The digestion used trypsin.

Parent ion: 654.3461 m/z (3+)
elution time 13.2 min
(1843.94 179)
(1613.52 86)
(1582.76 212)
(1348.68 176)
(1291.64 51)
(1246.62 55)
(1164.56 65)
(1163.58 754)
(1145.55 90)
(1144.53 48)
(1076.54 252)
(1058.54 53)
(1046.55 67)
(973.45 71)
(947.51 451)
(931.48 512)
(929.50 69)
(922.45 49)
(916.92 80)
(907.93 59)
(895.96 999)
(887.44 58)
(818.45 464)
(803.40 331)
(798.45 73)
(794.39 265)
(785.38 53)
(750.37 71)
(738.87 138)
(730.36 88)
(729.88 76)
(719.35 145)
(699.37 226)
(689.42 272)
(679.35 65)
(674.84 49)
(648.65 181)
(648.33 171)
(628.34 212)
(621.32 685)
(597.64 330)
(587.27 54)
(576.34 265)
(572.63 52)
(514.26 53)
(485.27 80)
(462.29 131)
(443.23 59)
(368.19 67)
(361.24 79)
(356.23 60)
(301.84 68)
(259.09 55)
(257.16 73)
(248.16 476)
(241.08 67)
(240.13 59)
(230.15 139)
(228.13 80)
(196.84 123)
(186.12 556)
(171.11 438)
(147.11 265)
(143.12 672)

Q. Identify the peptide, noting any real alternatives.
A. {"VAGKEQGKSEEELNTLTK": 0.99}

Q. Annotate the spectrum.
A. 147.11 y1, 248.16 y2, 361.24 y3, 462.29 y4, 576.34 y5, 689.42 y6, 818.45 y7, 947.51 y8, 1076.54 y9, 1163.58 y10, 1348.68 y12, 674.84 y12(2+), 738.87 y13(2+), 803.40 y14(2+), 895.96 y16(2+), 597.64 y16(3+), 931.48 y17(2+), 621.32 y17(3+), 171.11 b2, 228.13 b3, 356.23 b4, 485.27 b5, 798.45 b8, 443.23 b9(2+), 750.37 b14(2+), 230.15 y2-H2O, 929.50 y8-H2O, 1058.54 y9-H2O, 1145.55 y10-H2O, 729.88 y13-H2O(2+), 730.36 y13-NH3(2+), 794.39 y14-H2O(2+), 887.44 y16-NH3(2+), 1843.94 y17-H2O, 1582.76 b15-H2O, 143.12 a2, 648.33 precursor-H2O(3+), 186.12 internal-GK, 241.08 internal-EE-H2O, 257.16 internal-AGK, 259.09 internal-EE